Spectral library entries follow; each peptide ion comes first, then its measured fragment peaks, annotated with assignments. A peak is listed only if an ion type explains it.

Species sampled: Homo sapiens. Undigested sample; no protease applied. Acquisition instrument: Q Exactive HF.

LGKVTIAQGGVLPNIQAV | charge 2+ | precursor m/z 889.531
186.124; 3 "int. GK" / 200.103; 3 "int. AQ" / 212.103; 24 "int. PN" / 242.149; 3 "int. IQ" / 299.171; 18 "y3-H2O" / 300.156; 3 "y3-NH3" / 317.182; 5 "y3" / 325.186; 26 "int. LPN"
398.277; 5 "b4" / 453.245; 28 "int. PNIQ" / 481.313; 3 "b5-H2O" / 499.323; 4 "b5" / 524.282; 12 "int. PNIQA" / 594.400; 3 "b6-H2O" / 612.407; 18 "b6" / 624.336; 4 "y6-NH3"
641.361; 44 "y6" / 683.446; 3 "b7" / 731.444; 3 "b15++" / 754.438; 7 "y7" / 811.503; 6 "b8" / 868.528; 3 "b9" / 1024.613; 33 "b11" / 1120.668; 9 "b12-NH3"
1137.697; 100 "b12" / 1348.794; 13 "b14" / 1461.872; 26 "b15"
P(correct): 0.99

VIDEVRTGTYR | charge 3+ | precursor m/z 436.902
136.076; 2 "imm. Y" / 175.119; 3 "y1" / 185.165; 16 "a2" / 213.160; 2 "b2" / 245.077; 2 "int. DE" / 496.254; 1 "y4" / 597.300; 2 "y5" / 736.371; 1 "y6-NH3"
835.440; 2 "y7-NH3" / 852.468; 19 "y7" / 981.510; 17 "y8" / 1096.537; 100 "y9" / 1209.621; 57 "y10"
P(correct): 0.99